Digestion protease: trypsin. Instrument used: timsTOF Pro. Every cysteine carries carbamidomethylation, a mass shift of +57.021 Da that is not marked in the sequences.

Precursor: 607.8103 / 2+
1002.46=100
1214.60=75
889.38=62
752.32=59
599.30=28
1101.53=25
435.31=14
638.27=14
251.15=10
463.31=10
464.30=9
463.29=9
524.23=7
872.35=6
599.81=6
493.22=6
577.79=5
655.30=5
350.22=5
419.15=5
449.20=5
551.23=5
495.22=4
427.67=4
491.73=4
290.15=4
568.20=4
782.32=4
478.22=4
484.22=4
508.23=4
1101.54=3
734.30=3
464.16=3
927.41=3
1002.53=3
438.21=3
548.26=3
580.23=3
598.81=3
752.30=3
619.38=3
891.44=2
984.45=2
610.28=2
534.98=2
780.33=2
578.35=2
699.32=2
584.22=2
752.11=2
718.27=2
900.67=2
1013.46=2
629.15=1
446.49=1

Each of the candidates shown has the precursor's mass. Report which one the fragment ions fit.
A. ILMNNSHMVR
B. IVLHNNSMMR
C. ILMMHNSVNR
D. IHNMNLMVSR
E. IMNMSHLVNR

Option B.

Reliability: high, 99%
Peak labels:
  251.15 internal LH
  350.22 internal VLH
  435.31 a_4
  463.31 b_4
  464.16 internal NSMM
  493.22 y_8-NH3 2+
  524.23 y_4
  598.81 prec-H2O 2+
  599.30 prec-NH3 2+
  638.27 y_5
  734.30 y_6-H2O
  752.32 y_6
  872.35 y_7-NH3
  889.38 y_7
  891.44 b_8-H2O
  984.45 y_8-H2O
  1002.46 y_8
  1101.53 y_9